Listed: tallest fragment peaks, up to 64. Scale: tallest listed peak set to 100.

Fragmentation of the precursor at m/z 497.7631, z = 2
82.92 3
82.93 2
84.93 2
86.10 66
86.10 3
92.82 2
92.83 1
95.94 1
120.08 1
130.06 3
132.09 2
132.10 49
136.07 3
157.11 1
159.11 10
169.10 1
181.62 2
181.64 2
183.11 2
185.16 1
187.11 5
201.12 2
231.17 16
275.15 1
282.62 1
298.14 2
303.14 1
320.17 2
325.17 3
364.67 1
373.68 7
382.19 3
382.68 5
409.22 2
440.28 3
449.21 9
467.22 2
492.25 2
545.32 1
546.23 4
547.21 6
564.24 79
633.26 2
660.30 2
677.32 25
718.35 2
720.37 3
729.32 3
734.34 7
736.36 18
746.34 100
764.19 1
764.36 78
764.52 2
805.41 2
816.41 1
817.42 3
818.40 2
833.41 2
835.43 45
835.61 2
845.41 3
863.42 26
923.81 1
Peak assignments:
132.10,y1
231.17,y2
320.17,b2
449.21,b3
564.24,b4
282.62,b4 2+
677.32,b5
764.36,b6
382.68,b6 2+
863.42,b7
303.14,b2-NH3
546.23,b4-H2O
547.21,b4-NH3
660.30,b5-NH3
746.34,b6-H2O
373.68,b6-H2O 2+
845.41,b7-H2O
736.36,a6
835.43,a7
159.11,SV-CO internal
169.10,SV-H2O internal
183.11,IS-H2O internal
187.11,SV internal
201.12,IS internal
86.10,immonium L/I
136.07,immonium Y
Shortlist: {"RYEDISVL": "99%"}
Modifications: none; Molecular formula: C44H71N11O15; Theoretical neutral mass: 993.5131 Da; Share of listed intensity explained: 87%; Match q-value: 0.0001; Precursor neutral mass: 993.512 Da

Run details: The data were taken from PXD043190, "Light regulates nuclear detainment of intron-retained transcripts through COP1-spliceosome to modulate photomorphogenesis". The sample comes from Arabidopsis thaliana. The sample: genotype: DCS1 overexpression (YFP tag); treatment: immunoprecipitation bait DCS1 (YFP tag). Digested with trypsin. Run on Orbitrap Fusion, fragmented with HCD.